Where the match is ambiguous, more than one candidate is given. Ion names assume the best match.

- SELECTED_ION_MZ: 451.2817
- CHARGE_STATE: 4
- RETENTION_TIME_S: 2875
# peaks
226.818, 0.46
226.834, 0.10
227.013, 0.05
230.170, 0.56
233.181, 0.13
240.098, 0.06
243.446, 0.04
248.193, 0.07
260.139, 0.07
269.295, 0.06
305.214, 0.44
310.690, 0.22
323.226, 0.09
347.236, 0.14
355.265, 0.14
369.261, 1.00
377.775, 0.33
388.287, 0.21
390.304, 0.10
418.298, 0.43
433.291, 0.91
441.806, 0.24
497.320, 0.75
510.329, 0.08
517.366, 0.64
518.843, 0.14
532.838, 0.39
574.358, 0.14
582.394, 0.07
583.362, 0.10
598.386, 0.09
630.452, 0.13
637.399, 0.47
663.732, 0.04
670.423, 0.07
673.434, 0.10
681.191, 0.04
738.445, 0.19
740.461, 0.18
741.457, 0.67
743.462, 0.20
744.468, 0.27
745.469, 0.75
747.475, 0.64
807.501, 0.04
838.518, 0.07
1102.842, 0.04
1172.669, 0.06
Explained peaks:
ion	m/z
y2 +WK[+304.2071]	637.399
y3 +T	738.445
b1^2 +[+304.2071]-K[+304.2071]	369.261
b2^2 +Q	433.291
b3^2 +Q	497.320
b4^2 +A	532.838
b5^2 +T	583.362
y2-NH3^2	310.690
b5-H2O^2	574.358
whole tag	305.214
Likeliest peptide: [+304.2071]-K[+304.2071]QQATWK[+304.2071]
Confidence in the match: fairly high
PTMs: a TMTpro tag on the N-terminus, a TMTpro tag on K1 and a TMTpro tag on K7; Precursor error: -3.0 ppm; Intensity explained: 38%; Measured neutral mass: 1801.098 Da; Stretches of unproven order: W6-K7

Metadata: The protein sample was treated with trypsin for digestion. Tandem mass spectra were obtained on Orbitrap Fusion Lumos.